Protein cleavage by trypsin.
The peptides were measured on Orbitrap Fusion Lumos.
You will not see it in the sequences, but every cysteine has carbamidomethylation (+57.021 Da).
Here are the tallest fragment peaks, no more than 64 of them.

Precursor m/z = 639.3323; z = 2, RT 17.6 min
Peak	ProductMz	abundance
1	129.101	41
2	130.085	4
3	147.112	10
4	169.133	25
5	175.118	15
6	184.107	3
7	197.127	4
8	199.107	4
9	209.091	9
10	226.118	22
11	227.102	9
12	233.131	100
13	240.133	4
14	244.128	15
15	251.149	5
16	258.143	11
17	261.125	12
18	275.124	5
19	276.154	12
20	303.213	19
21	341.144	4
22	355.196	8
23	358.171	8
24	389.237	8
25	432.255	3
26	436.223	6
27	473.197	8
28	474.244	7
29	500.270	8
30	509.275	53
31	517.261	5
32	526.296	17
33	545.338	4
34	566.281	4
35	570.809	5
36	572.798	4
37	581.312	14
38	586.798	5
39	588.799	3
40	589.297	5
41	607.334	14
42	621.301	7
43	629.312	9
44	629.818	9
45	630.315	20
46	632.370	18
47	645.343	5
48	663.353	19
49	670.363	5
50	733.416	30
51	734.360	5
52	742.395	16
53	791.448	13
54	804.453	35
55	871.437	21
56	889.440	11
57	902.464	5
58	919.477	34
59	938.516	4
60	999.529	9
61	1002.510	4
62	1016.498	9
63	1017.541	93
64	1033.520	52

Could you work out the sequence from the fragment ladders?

Since the precursor at m/z 639.3323 has charge 2+, its neutral mass is 1276.650 Da.

y ladder, starting at 19.018 for water plus a proton, read from the C-terminus:
y1 147.112: +128.094 = K
y2 276.154: +129.042 = E
y3 389.237: +113.083 = L/I
y4 526.296: +137.059 = H
y5 663.353: +137.057 = H
y6 791.448: +128.095 = K
y8 1017.541: +226.093 = a mass that would fit E + P
Taking the last y ion from MH+ leaves 260.12 = a mass that would fit L/I + M(+15.99), or P + Y

b series, read from the N-terminus, starting from a proton (1.007):
b2 261.125: +260.118 = a mass that would fit L/I + M(+15.99), or P + Y
b? 1002.510: +741.385 = a gap that this step does not resolve
Final b -> MH+ less water: 257.14 = a mass that would fit E + K, or R + T

Together the steps give <260.118><226.093>KHHLEK, with each open stretch written as its mass. Read L as L or I.

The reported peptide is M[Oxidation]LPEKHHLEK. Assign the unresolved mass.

M[Oxidation]L weighs 260.119, for the gap of 260.118.
PE weighs 226.095, for the gap of 226.093.
Its calculated mass is 1276.660 Da, and the precursor gives 1276.650.

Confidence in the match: 99%
Assigned peaks:
a2: 233.131
y8: 1017.541
y8^2: 509.275
y1-H2O: 129.101
y5: 663.353
y4: 526.296
PEKHHL internal: 742.395
parent-CH4SO^2: 607.334
y6: 791.448
b2: 261.125
y2: 276.154
y2-H2O: 258.143
y1: 147.112
PE internal: 227.102
PEKHH internal: 629.312
PE-H2O internal: 209.091
y8-H2O: 999.529
PEK internal: 355.196
y8-H2O^2: 500.270
y3: 389.237
HL internal: 251.149
y5-H2O: 645.343
HH internal: 275.124
b6-H2O: 734.360
b9^2: 566.281
y1-NH3: 130.085
b8: 1002.510
b8-CH4SO: 938.516
PE-CO internal: 199.107
b2-CH4SO: 197.127